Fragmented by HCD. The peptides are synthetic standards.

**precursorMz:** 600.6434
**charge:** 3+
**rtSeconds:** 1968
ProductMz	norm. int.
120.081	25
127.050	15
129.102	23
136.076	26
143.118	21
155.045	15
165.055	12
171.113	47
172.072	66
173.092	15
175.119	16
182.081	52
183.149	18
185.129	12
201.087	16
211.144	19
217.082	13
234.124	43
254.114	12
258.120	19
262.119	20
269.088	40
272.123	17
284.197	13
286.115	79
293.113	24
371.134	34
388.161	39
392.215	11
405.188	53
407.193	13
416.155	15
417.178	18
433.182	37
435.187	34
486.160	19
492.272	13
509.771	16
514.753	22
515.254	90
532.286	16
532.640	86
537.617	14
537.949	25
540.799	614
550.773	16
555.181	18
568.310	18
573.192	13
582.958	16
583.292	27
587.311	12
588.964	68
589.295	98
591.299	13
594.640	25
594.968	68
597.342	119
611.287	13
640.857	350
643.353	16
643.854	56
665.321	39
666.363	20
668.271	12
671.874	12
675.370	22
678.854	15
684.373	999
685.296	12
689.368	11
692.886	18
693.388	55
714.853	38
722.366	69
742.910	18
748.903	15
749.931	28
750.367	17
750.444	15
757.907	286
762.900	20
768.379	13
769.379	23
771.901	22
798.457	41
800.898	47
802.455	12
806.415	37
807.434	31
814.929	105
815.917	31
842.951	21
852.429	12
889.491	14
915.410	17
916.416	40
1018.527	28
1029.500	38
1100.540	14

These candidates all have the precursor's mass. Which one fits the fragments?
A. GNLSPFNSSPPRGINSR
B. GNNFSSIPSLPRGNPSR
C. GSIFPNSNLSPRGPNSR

The peptide is GNNFSSIPSLPRGNPSR (B). b and y ions with a match: 4 for A, 12 for B and 4 for C.

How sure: confident, 99%
Fragment matches:
Imm-F: 120.081
b2-NH3: 155.045
b2: 172.072
y1: 175.119
internal IP-CO: 183.149
internal IP: 211.144
internal NF-CO: 234.124
a3: 258.120
internal NF: 262.119
b3-NH3: 269.088
b3: 286.115
y7(2+): 392.215
a4: 405.188
b4-NH3: 416.155
b4: 433.182
y9(2+): 492.272
y10-NH3(2+): 532.286
y10(2+): 540.799
precursor-H2O(3+): 594.640
precursor-NH3(3+): 594.968
y11(2+): 597.342
y12(2+): 640.857
y13-H2O(2+): 675.370
y13(2+): 684.373
y14-H2O(2+): 748.903
y14(2+): 757.907
y15-NH3(2+): 806.415
y15(2+): 814.929